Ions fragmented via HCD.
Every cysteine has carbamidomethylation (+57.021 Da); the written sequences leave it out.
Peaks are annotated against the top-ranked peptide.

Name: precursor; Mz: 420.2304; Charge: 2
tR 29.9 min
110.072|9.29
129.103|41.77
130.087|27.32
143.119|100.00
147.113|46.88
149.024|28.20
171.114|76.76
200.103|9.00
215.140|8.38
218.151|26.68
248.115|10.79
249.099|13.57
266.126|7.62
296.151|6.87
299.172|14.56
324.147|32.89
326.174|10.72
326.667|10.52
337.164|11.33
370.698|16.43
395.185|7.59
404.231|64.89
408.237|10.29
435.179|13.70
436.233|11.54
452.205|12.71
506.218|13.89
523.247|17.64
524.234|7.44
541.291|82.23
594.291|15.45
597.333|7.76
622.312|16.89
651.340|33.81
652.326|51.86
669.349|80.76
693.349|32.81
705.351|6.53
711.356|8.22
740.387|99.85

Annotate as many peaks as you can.
110.072,immonium H
129.103,y1-18
130.087,y1-17
143.119,a2
147.113,y1
171.114,b2
200.103,internal-AQ
218.151,y2
266.126,internal-QH
296.151,internal-HW-28
299.172,b3
324.147,internal-HW
326.667,y5-17^2
337.164,internal-AQH
370.698,y6^2
395.185,internal-HWA
404.231,y3
408.237,a4
436.233,b4
452.205,internal-QHW
523.247,internal-AQHW
541.291,y4
622.312,b5
652.326,y5-17
669.349,y5
693.349,b6
740.387,y6

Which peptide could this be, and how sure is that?
VAQHWAK (0.99)